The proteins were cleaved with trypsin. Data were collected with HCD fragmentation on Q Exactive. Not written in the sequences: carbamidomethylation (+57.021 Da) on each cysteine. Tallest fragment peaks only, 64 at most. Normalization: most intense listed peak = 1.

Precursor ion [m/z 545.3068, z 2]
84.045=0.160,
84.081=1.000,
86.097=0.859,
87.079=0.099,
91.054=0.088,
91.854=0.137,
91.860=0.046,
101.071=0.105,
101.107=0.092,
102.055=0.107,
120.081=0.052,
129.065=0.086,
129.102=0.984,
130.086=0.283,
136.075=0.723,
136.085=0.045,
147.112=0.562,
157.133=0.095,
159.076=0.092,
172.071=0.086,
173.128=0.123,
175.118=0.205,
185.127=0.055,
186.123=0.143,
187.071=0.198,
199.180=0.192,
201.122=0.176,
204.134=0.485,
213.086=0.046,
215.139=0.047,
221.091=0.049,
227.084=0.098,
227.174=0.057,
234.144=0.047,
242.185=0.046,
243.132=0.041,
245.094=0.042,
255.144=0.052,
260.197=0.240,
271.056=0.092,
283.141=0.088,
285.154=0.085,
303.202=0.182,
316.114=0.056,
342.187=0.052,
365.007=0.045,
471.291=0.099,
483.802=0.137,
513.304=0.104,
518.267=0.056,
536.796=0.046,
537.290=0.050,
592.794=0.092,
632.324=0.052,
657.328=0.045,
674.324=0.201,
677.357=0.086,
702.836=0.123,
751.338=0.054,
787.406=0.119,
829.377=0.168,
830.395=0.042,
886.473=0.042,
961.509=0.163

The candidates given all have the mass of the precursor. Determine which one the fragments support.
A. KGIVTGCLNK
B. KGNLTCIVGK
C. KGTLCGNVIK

Chosen: B (KGNLTCIVGK).

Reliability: 99%
Peak annotations: 147.112 y1; 204.134 y2; 303.202 y3; 677.357 y6; 961.509 y9; 186.123 b2; 674.324 b6; 787.406 b7; 886.473 b8; 129.102 y1-H2O; 130.086 y1-NH3; 283.141 b3-NH3; 101.107 a1; 536.796 p-NH3++; 285.154 internal-GNL; 84.081 Imm-K-NH3; 86.097 Imm-L/I